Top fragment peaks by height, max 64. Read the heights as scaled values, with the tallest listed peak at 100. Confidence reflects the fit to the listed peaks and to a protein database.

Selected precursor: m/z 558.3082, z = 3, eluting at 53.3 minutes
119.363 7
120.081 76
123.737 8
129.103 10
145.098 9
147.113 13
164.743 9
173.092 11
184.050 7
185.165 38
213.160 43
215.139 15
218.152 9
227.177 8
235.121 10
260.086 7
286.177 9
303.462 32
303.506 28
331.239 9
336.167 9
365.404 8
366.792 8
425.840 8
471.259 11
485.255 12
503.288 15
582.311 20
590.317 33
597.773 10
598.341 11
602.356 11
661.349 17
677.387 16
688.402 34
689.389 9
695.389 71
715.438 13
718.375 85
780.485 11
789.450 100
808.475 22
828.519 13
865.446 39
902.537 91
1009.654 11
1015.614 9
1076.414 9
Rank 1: IPHTFVIFGASGDLAK
Posterior probability: 99%
PTMs: none | Calculated monoisotopic mass: 1671.8984 Da | Error: +2.6 ppm | Share of listed intensity explained: 42% | Backbone bonds with an ion: 9 of 15 | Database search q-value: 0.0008 | Species: Drosophila melanogaster | Precursor neutral mass: 1671.903 Da | Order not fixed by the main ion series: I1-V6, G12-D13
Fragment annotation:
y1	147.113
y2	218.152
y3	331.239
y5	503.288
y6	590.317
y7	661.349
y8	718.375
y9	865.446
b6	695.389
b7	808.475
y1-H2O	129.103
b6-H2O	677.387
a7	780.485
int(PHT)	336.167
int(HTFV)	485.255
immonium F	120.081
Likely co-fragmented peptide: VLITTDLLAR [z=2] - b2 213.160, y6 688.402, y7 789.450, y8 902.537, y9 1015.614

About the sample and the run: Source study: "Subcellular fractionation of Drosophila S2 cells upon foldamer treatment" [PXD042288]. Organism of origin: Drosophila melanogaster. Sample details: material: cultured cells; medium: Schneider's Drosophila medium; time: 48 h. Proteins were subjected to digestion with trypsin. How were the spectra acquired? On Q Exactive HF, using HCD.